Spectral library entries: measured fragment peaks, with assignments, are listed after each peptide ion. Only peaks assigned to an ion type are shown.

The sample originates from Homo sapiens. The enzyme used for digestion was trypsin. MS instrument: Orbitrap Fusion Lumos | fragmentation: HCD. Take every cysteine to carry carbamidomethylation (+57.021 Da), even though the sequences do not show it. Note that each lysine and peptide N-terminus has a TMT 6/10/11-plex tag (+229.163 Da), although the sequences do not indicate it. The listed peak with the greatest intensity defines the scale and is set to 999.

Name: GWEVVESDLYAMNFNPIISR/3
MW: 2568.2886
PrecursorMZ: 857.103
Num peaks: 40
120.080 191 immonium F
136.075 400 immonium Y
175.119 143 y_1
183.149 85 int PI-CO
201.123 66 int IS
211.144 60 int PI
229.118 109 int EV
230.170 50 whole tag
262.118 72 int NF
262.151 274 y_2
314.098 85 int ESD-H2O
325.188 54 int NPI
332.109 69 int ESD
375.235 153 y_3
431.177 51 int VESD
473.269 48 b_2
488.319 50 y_4
568.344 56 y_5-NH3
574.320 42 a_3
585.372 356 y_5
602.315 411 b_3
673.388 72 a_4
682.389 48 y_6-NH3
699.414 226 y_6
701.382 838 b_4
772.455 41 a_5
800.450 607 b_5
846.484 317 y_7
929.493 239 b_6
943.502 46 y_8-NH3
960.525 356 y_8
1016.524 55 b_7
1074.542 61 y_9-NH3
1091.565 368 y_9
1113.539 64 b_8-H2O
1131.549 999 b_8
1145.577 70 y_10-NH3
1162.600 324 y_10
1244.633 288 b_9
1325.662 161 y_11
Assignment confidence: 99%

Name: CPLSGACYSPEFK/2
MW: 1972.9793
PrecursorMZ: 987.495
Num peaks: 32
230.170 800 whole tag
298.176 32 int PLS
362.206 716 a_1
376.276 409 y_1
390.201 978 b_1
426.236 51 int PLSGA
487.252 72 b_2
523.343 385 y_2
572.341 175 a_3
600.337 235 b_3
659.378 60 a_4
687.368 208 b_4
744.392 122 b_5
749.438 999 y_4
787.428 100 a_6
792.901 74 y_12++
815.427 226 b_6
836.470 370 y_5
947.466 92 a_7
975.457 241 b_7
978.488 138 precursor-H2O++
999.528 179 y_6
1110.528 101 a_8
1138.519 200 b_8
1159.555 198 y_7
1207.550 48 b_9-H2O
1225.550 296 b_9
1230.596 85 y_8
1287.619 178 y_9
1374.647 240 y_10
1451.631 98 b_11
1584.784 332 y_12
Assignment confidence: 99%

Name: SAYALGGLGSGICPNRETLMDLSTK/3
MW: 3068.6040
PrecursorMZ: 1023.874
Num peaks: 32
230.170 999 whole tag
289.207 133 a_1
317.202 293 b_1
376.275 347 y_1
387.725 88 y_5-H2O++
388.239 540 b_2
477.321 141 y_2
523.313 202 a_3
551.301 549 b_3
564.354 253 y_3
622.340 657 b_4
677.440 658 y_4
735.418 394 b_5
792.455 320 b_6
817.443 180 y_12++
849.466 235 b_7
888.464 123 y_13-H2O++
962.559 210 b_8
966.985 145 b_17++
1017.529 171 b_18++
1018.204 614 precursor-NH3+++
1054.535 199 y_17++
1139.582 227 b_20++
1168.103 370 y_20++
1168.596 586 y_20++ iso1
1197.087 375 b_21++
1197.593 817 b_21++ iso1
1224.655 151 y_21++
1225.153 335 y_21++ iso1
1260.166 197 y_22++
1276.701 142 b_12
1341.679 153 y_23++
Assignment confidence: 99%

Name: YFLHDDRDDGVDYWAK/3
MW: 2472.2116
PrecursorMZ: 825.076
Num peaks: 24
110.071 159 immonium H
120.080 100 immonium F
136.075 160 immonium Y
159.091 135 immonium W
230.170 999 whole tag
365.239 151 a_1
376.275 326 y_1
393.234 293 b_1
447.313 352 y_2
540.300 283 b_2
625.400 86 a_3
633.390 215 y_3
646.326 138 b_8++
653.382 269 b_3
703.830 438 b_9++
727.365 365 y_10++
784.878 501 y_11++
796.452 561 y_4
839.390 615 b_12++
905.472 455 b_5
911.474 177 y_5
1020.512 111 b_6
1067.564 183 y_7
1159.580 317 b_7-NH3
Assignment confidence: 99%